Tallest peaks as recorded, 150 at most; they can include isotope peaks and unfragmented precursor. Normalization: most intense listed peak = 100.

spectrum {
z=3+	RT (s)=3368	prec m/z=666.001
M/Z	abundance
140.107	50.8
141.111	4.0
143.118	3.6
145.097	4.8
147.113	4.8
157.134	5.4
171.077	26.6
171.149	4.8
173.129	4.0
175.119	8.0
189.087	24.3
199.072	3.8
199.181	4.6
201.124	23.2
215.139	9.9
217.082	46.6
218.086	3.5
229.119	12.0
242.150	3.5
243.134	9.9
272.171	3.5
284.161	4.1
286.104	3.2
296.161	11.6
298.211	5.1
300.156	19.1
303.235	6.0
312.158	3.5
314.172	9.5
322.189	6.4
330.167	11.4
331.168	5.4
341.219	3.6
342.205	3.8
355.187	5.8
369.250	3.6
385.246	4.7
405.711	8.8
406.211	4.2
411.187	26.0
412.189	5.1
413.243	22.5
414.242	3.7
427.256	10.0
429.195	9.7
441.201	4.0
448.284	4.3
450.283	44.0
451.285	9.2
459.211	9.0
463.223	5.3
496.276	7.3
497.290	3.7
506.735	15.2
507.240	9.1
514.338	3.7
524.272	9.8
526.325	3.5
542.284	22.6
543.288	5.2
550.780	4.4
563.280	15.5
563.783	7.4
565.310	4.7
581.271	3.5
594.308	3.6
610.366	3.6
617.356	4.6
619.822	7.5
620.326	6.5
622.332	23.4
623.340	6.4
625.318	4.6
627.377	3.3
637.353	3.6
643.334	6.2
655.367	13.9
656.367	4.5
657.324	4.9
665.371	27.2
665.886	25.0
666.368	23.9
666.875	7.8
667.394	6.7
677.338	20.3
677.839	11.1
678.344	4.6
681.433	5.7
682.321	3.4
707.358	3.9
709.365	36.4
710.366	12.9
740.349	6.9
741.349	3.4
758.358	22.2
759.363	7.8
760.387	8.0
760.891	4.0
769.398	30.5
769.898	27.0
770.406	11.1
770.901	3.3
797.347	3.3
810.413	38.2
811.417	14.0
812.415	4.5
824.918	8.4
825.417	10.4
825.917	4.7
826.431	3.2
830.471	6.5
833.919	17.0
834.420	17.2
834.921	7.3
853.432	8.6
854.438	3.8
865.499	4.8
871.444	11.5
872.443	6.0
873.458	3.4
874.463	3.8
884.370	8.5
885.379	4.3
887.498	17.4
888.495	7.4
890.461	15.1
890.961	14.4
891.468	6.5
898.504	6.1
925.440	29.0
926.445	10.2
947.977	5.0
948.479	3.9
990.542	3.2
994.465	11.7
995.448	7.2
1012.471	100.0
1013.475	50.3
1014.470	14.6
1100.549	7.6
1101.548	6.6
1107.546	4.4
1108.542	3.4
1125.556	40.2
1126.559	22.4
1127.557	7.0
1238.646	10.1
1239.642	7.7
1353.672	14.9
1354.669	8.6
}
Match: TDLEK(prop)DIISDTSGDFRK (high, 90%)
Modified residues: propionylation on K5
Share of listed intensity explained: 75%
Measured neutral mass: 1994.981 Da
Order not fixed by the main ion series: F15-R16
Peak annotations:
147.113,y1 +K
450.283,y3 +FR
565.310,y4 +D
622.332,y5 +G
709.365,y6 +S
355.187,y6++
810.413,y7 +T
405.711,y7++
925.440,y8 +D
463.223,y8++
1012.471,y9 +S
506.735,y9++
1125.556,y10 +I
563.280,y10++
1238.646,y11 +I
619.822,y11++
1353.672,y12 +D
677.338,y12++
769.398,y13++ +K(prop)
833.919,y14++ +E
890.461,y15++ +L
947.977,y16++ +D
217.082,b2 +TD
330.167,b3 +L
459.211,b4 +E
643.334,b5 +K(prop)
758.358,b6 +D
871.444,b7 +I
994.465,y9-H2O
995.448,y9-NH3
1107.546,y10-H2O
760.387,y13-H2O++
824.918,y14-H2O++
199.072,b2-H2O
312.158,b3-H2O
441.201,b4-H2O
625.318,b5-H2O
740.349,b6-H2O
853.432,b7-H2O
189.087,a2
173.129,internal IS-CO
201.124,internal IS
215.139,internal LE-CO
229.119,internal DL
243.134,internal LE
296.161,internal EK(prop)-H2O
300.156,internal K(prop)D
314.172,internal EK(prop)
342.205,internal DII
411.187,internal EK(prop)D-H2O
413.243,internal K(prop)DI
427.256,internal LEK(prop)
429.195,internal EK(prop)D
526.325,internal K(prop)DII
542.284,internal DLEK(prop)
218.086,b2 iso1
331.168,b3 iso1
406.211,y7++ iso1
412.189,internal EK(prop)D-H2O iso1
414.242,internal K(prop)DI iso1
451.285,y3 iso1
507.240,y9++ iso1
543.288,internal DLEK(prop) iso1
563.783,y10++ iso1
620.326,y11++ iso1
623.340,y5 iso1
677.839,y12++ iso1
678.344,y12++ iso2
710.366,y6 iso1
741.349,b6-H2O iso1
759.363,b6 iso1
760.891,y13-H2O++ iso1
769.898,y13++ iso1
770.406,y13++ iso2
811.417,y7 iso1
812.415,y7 iso2
825.417,y14-H2O++ iso1
825.917,y14-H2O++ iso2
834.420,y14++ iso1
834.921,y14++ iso2
854.438,b7-H2O iso1
872.443,b7 iso1
890.961,y15++ iso1
891.468,y15++ iso2
926.445,y8 iso1
948.479,y16++ iso1
1013.475,y9 iso1
1014.470,y9 iso2
1108.542,y10-H2O iso1
1126.559,y10 iso1
1127.557,y10 iso2
1239.642,y11 iso1
1354.669,y12 iso1

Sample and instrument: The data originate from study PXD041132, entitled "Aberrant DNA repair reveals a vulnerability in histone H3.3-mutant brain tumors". Sample from Homo sapiens. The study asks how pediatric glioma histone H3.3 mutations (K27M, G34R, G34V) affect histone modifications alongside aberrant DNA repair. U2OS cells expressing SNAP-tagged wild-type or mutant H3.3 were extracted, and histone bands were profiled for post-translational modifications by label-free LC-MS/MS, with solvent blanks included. The sample: strain: U2OS; material: cells (histone gel bands from total extract). Proteins were cut into peptides with trypsin. Which instrument and fragmentation? Q Exactive HF and HCD.